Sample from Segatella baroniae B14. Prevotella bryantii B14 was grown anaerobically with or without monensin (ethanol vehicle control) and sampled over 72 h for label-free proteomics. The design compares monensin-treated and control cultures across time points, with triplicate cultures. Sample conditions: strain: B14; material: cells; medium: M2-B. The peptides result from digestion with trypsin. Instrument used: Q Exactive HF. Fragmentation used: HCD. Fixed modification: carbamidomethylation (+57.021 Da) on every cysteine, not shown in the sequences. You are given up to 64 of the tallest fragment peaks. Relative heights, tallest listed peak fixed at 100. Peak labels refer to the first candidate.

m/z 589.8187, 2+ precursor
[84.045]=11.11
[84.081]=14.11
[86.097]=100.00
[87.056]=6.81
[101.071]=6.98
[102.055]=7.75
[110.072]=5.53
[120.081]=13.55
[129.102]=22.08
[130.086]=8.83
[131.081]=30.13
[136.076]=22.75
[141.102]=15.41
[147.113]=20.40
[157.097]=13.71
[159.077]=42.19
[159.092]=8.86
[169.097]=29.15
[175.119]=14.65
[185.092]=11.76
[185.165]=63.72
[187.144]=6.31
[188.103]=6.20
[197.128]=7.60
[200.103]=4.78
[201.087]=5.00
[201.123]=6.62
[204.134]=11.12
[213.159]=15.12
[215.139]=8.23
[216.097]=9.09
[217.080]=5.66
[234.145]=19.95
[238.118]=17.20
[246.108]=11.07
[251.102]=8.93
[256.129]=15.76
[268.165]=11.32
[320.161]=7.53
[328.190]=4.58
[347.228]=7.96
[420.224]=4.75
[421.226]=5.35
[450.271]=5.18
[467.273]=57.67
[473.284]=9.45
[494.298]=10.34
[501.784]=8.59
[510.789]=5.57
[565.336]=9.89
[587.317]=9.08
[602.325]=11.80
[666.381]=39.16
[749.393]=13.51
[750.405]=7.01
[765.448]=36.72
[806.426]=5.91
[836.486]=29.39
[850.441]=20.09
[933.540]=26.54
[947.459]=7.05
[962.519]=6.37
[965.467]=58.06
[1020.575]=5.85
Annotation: y1 +K 147.113 | y2 +S 234.145 | y3 +I 347.228 | y4 +F 494.298 | y5 +A 565.336 | y6 +T 666.381 | y7 +V 765.448 | y8 +A 836.486 | y9 +P 933.540 | y9 2+ 467.273 | y10 +S 1020.575 | y10 2+ 510.789 | b2 +SA 159.077 | b3 +S 246.108 | y1-H2O 129.102 | y1-NH3 130.086 | y10-H2O 2+ 501.784 | a2 131.081 | internal PA-CO 141.102 | internal SP-CO 157.097 | internal PA 169.097 | internal SP 185.092 | internal VT 201.123 | internal ASP-H2O 238.118 | internal ASP 256.129 | internal PAV 268.165 | internal TAF 320.161 | internal PAVTAF 587.317 | K-NH3 immonium 84.081 | L/I immonium 86.097 | F immonium 120.081
Candidates: {"SASPAVTAFISK": "90%"}
Mods: none
Molecular formula: C53H87N13O17
Mass error: -9.7 ppm
Explained intensity: 62%
Bond coverage: 10 of 11
Protein: DUF4838 domain-containing protein (PBR_1987, D8DWF5)
Position in protein: 121-132
Species: Segatella baroniae
Precursor neutral mass: 1177.623 Da
Stretches of unproven order: S1-A2